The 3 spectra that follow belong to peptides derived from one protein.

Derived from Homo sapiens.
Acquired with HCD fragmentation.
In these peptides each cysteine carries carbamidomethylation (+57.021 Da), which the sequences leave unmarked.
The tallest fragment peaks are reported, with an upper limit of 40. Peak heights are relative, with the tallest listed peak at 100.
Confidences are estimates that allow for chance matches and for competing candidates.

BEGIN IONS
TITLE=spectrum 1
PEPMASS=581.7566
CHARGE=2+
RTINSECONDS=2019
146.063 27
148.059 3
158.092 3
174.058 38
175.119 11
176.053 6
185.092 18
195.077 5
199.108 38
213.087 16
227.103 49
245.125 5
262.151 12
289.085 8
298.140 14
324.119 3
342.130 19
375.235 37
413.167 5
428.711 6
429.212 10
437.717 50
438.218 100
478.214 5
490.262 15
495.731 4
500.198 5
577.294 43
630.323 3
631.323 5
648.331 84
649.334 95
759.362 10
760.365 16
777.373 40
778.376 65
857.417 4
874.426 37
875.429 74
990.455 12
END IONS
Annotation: 175.119: y1, 262.151: y2, 375.235: y3, 490.262: y4, 577.294: y5, 648.331: y6, 777.373: y7, 874.426: y8, 437.717: y8^2, 174.058: b1, 289.085: b2, 158.092: y1-NH3, 245.125: y2-NH3, 630.323: y6-H2O, 759.362: y7-H2O, 428.711: y8-H2O^2, 146.063: a1, 185.092: internal DP-CO, 199.108: internal PE-CO, 213.087: internal DP, 227.103: internal PE, 298.140: internal PEA, 324.119: internal DPE-H2O, 342.130: internal DPE, 413.167: internal DPEA, 500.198: internal PEASD
Candidates:
  (ac)-MDPEASDLSR (secure)

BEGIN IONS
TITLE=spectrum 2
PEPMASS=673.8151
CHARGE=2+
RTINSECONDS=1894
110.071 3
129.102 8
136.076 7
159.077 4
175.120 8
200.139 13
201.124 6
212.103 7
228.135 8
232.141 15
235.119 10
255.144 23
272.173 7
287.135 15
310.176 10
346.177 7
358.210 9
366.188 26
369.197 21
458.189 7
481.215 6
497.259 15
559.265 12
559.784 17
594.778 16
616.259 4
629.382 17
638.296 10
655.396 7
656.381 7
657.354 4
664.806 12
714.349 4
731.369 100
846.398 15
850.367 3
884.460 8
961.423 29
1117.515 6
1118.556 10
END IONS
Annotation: 175.120: y1, 232.141: y2, 369.197: y3, 497.259: y4, 731.369: y6, 366.188: y6^2, 846.398: y7, 961.423: y8, 481.215: y8^2, 1117.515: y10, 559.265: y10^2, 594.778: y11^2, 638.296: y12^2, 159.077: b2, 287.135: b4, 616.259: b7, 850.367: b9, 714.349: y6-NH3, 212.103: b3-H2O, 664.806: prec-H2O^2, 228.135: internal AGV, 235.119: internal PH, 110.071: imm. H
Candidates:
  ASAGVDDPHQHGR (secure)

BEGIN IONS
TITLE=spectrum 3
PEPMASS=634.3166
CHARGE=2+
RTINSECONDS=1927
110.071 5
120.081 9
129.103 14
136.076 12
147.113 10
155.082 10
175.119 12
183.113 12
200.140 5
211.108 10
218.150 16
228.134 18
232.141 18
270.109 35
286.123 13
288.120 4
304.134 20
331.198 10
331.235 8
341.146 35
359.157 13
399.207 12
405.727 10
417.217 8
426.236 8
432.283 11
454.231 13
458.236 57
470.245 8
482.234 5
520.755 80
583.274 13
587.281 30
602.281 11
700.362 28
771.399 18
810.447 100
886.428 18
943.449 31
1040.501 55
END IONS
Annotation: 175.119: y1, 232.141: y2, 458.236: y4, 587.281: y5, 700.362: y6, 771.399: y7, 886.428: y8, 943.449: y9, 1040.501: y10, 520.755: y10^2, 228.134: b2, 211.108: b2-NH3, 200.140: a2, 155.082: internal PG, 270.109: internal PGD, 341.146: internal PGDA, 454.231: internal PGDAL, 583.274: internal PGDALE
Candidates:
  LNPGDALEPEGR (secure)

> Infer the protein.
Cartilage acidic protein 1 (CRTAC1, Q9NQ79).

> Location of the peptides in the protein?
MDPEASDLSR (211-220), ASAGVDDPHQHGR (281-293), LNPGDALEPEGR (392-403).

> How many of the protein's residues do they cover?
covered=35; length=661 residues; coverage=5%